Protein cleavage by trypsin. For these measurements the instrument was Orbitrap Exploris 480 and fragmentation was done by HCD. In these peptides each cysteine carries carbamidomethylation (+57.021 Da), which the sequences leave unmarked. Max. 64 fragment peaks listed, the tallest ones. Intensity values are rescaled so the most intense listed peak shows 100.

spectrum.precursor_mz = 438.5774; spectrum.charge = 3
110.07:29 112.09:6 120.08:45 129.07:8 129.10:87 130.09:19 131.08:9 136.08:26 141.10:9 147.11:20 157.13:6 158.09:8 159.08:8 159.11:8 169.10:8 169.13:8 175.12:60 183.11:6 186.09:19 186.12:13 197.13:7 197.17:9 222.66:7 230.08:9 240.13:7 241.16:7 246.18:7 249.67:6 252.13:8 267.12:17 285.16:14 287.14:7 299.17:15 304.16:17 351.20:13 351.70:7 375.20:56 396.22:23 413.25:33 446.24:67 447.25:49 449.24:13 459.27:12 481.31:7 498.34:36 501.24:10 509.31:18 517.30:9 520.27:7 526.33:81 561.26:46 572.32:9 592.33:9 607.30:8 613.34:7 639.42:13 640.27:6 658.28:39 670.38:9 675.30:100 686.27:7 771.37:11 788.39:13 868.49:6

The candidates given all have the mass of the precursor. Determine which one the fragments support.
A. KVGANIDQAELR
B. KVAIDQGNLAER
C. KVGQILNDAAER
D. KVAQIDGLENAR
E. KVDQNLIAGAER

The answer is C.

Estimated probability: 99%
Assigned peaks:
m/z 112.09: imm. R-NH3
m/z 158.09: y1-NH3
m/z 175.12: y1
m/z 186.09: int. GQ
m/z 230.08: int. ND
m/z 285.16: int. VGQ
m/z 287.14: y2-NH3
m/z 299.17: int. GQI
m/z 304.16: y2
m/z 375.20: y3
m/z 396.22: b4-NH3
m/z 413.25: b4
m/z 446.24: y4
m/z 498.34: a5
m/z 509.31: b5-NH3
m/z 526.33: b5
m/z 561.26: y5
m/z 639.42: b6
m/z 658.28: y6-NH3
m/z 675.30: y6
m/z 771.37: y7-NH3
m/z 788.39: y7
m/z 868.49: b8